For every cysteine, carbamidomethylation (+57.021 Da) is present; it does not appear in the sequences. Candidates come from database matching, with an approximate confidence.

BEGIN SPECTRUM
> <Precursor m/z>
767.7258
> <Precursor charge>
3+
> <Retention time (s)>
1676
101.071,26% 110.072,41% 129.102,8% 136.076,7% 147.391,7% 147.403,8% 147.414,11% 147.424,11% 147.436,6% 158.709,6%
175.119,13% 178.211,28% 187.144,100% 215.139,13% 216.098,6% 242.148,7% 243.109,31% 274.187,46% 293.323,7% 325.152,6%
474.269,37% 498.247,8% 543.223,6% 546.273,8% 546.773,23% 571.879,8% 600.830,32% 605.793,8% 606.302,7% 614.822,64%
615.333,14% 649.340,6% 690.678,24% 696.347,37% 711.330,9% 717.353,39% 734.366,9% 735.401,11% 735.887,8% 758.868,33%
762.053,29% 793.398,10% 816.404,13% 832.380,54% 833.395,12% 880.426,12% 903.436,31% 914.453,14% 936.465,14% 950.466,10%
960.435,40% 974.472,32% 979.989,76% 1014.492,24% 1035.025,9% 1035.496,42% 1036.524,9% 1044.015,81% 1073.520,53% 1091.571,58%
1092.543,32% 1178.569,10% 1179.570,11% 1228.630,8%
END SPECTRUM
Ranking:
1) TLQSLQRTYHLQDQDAEVR	0.99
PTMs: none
Calculated monoisotopic mass: 2300.1509 Da
Backbone bonds with an ion: 11 of 18
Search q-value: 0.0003
Measured neutral mass: 2300.156 Da
Order taken from the database: T1-L2, L5-Y9, Q14-D15, A16-E17
Assignments: 175.119: y1, 274.187: y2, 474.269: y4, 717.353: y6, 832.380: y7, 960.435: y8, 1073.520: y9, 605.793: y10 2+, 936.465: y15 2+, 979.989: y16 2+, 1044.015: y17 2+, 696.347: y17 3+, 215.139: b2, 1091.571: b9, 1228.630: b10, 614.822: b10 2+, 735.401: b12 2+, 914.453: b15 2+, 1014.492: b17 2+, 1035.496: y17-NH3 2+, 187.144: a2, 762.053: parent-NH3 3+, 216.098: internal QS, 242.148: internal LQ, 101.071: immonium Q, 110.072: immonium H, 136.076: immonium Y, 606.302: y10 2+ iso1, 615.333: b10 2+ iso1, 833.395: y7 iso1

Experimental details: Experimental condition: run type: standard; material: synthetic tryptic peptide pool. The mass spectrometer used was Orbitrap Fusion ETD, with HCD as the fragmentation method. The sample consists of synthetic peptides.